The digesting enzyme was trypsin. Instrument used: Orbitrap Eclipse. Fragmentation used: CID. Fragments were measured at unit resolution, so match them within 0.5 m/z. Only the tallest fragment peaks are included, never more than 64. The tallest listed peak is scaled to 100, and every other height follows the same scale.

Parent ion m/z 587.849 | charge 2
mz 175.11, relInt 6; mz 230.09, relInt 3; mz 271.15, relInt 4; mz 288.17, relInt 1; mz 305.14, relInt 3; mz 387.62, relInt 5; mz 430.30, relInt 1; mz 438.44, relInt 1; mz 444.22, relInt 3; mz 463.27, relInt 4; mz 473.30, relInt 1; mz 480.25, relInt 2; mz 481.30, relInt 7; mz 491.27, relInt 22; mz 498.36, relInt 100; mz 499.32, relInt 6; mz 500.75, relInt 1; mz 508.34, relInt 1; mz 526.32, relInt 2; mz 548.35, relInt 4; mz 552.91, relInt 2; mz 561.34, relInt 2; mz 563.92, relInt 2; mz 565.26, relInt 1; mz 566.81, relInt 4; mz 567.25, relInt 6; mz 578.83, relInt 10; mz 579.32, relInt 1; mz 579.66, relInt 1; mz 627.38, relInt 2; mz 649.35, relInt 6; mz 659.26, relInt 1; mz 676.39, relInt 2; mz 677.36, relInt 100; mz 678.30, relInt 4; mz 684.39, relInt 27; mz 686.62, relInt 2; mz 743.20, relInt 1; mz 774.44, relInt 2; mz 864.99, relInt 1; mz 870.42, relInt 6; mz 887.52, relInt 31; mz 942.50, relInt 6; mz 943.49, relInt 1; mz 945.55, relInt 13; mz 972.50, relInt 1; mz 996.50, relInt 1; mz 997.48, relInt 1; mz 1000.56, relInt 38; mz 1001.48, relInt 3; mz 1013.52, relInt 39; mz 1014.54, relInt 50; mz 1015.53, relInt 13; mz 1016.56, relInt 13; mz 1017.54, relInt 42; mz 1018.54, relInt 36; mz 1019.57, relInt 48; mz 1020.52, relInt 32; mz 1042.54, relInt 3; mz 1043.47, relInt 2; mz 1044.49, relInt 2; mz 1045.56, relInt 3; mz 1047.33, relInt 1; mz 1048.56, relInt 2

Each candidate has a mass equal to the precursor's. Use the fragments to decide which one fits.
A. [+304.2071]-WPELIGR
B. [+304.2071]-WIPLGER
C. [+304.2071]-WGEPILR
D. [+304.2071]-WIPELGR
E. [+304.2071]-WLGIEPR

The answer is [+304.2071]-WGEPILR, option C. Matching the b and y ions to the spectrum gives 6 for A, 4 for B, 11 for C, 5 for D and 5 for E.

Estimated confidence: very high, 99%
What each peak is: y1 = 175.11, y2-NH3 = 271.15, y2 = 288.17, y5-H2O^2 = 305.14, a1 = 463.27, y4-NH3 = 481.30, b1 = 491.27, y4 = 498.36, y4 isotope = 499.32, b2 = 548.35, prec-H2O^2 = 578.83, a3 = 649.35, b3 = 677.36, b3 isotope = 678.30, y6 = 684.39, b4 = 774.44, b5-NH3 = 870.42, b5 = 887.52, b6 = 1000.56, b6 isotope = 1001.48